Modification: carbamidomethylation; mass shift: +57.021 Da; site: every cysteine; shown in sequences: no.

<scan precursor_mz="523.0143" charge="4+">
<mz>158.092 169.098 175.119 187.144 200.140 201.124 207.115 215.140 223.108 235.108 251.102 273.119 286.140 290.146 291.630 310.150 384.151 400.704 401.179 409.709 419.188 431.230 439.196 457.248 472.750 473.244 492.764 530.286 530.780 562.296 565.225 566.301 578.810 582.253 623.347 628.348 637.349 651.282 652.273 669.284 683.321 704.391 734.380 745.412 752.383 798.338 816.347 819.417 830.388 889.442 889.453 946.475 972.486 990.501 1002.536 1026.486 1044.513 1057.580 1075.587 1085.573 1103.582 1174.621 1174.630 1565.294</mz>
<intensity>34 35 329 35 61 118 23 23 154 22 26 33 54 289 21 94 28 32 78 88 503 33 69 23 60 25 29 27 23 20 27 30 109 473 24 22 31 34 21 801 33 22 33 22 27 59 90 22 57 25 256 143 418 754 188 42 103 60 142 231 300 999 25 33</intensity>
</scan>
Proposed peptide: TAHELSLHTIAVFSYEDR - 99%
PTMs: none
Elemental formula: C93H141N25O30
Calculated mass: 2088.0276 Da
Matched intensity: 82%
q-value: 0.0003
Ion assignments: 158.092 is y1-NH3, 175.119 is y1, 187.144 is TI-CO internal, 201.124 is LS internal, 207.115 is FS-CO internal, 215.140 is TI internal, 223.108 is SY-CO internal, 235.108 is FS internal, 251.102 is SY internal, 273.119 is y2-NH3, 290.146 is y2, 291.630 is y4(2+), 310.150 is b3, 401.179 is y3-H2O, 419.188 is y3, 439.196 is b4, 565.225 is y4-NH3, 578.810 is b11-H2O(2+), 582.253 is y4, 628.348 is b12-H2O(2+), 637.349 is b12(2+), 669.284 is y5, 734.380 is b7-H2O, 798.338 is y6-H2O, 816.347 is y6, 889.453 is b8, 972.486 is b9-H2O, 990.501 is b9, 1075.587 is a10, 1085.573 is b10-H2O, 1103.582 is b10, 1174.621 is b11

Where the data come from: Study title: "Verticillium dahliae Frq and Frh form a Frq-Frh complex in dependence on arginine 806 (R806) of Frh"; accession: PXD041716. Organism: Verticillium dahliae JR2. Conditions of this sample: strain: JR2; material: mycelium; medium: simulated xylem medium; time: 2 days; extract: GFP pull-down eluate. The protease here was trypsin. The mass spectrometer used for acquisition was Q Exactive HF. The software merged each recognised isotope cluster into one peak at charge 1.